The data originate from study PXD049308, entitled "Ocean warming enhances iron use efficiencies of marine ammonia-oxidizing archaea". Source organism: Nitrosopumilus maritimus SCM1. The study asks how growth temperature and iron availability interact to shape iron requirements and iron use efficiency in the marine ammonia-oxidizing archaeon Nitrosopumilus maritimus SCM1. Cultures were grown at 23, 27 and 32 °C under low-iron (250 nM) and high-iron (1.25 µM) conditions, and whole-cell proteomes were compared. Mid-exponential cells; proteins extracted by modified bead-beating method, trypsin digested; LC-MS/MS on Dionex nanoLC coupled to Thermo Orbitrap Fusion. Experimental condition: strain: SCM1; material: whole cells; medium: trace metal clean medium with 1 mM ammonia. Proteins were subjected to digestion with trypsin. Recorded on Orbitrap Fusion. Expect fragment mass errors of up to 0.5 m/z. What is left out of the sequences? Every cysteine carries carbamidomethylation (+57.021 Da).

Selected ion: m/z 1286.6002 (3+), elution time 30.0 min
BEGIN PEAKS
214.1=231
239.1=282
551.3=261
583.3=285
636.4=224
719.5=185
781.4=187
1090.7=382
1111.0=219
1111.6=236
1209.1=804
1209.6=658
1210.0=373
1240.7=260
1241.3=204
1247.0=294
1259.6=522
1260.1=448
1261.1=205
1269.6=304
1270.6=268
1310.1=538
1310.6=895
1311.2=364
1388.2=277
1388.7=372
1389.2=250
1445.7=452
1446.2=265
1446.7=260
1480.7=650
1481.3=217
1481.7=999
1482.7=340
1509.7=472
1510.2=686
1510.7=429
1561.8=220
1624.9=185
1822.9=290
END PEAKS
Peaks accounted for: 1090.7 is b10-H2O | 1241.3 is b24-H2O 2+ | 551.3 is a5
Peptide call: DCTTTLFAVVDTSDVTLASGETVDITYTFNLQSDGT (0.60)